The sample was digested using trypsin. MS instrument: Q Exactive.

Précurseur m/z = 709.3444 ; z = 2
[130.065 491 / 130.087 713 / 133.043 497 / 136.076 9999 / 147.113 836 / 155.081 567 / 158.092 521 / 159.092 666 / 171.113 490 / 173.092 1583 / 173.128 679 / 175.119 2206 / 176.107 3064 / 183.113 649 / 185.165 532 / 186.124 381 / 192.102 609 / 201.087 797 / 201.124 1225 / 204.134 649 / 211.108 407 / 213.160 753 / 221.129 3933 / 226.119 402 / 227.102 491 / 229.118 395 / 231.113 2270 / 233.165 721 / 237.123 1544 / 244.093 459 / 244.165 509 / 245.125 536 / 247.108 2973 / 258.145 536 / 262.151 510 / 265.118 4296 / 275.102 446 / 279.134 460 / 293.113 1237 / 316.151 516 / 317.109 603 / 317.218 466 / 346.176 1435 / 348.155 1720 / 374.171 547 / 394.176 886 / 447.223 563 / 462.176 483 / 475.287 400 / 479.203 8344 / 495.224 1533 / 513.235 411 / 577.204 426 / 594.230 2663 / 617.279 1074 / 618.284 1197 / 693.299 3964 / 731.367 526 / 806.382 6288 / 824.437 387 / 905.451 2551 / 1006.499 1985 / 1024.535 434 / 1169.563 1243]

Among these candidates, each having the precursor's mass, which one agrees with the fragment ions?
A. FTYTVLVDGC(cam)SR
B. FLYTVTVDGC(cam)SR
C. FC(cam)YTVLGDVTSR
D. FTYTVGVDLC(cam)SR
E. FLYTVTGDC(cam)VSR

A, peptide FTYTVLVDGC(cam)SR.

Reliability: high, 99%
Labelled peaks:
ion	m/z
immonium Y	136.076
y4+	479.203
y7+	806.382
int TY	265.118
y6+	693.299
a2+	221.129
int TY-H2O	247.108
y5+	594.230
y8+	905.451
b2-H2O+	231.113
y1+	175.119
y9+	1006.499
int TY-CO	237.123
b4-H2O+	495.224
y10+	1169.563
int TV	201.124
b3-H2O+	394.176
int VL	213.160
int TV-CO	173.128
int TV-H2O	183.113
y2-NH3+	245.125
int VL-CO	185.165
y1-NH3+	158.092
y2+	262.151
immonium C(cam)	133.043
y4-NH3+	462.176
y5-NH3+	577.204
b4+	513.235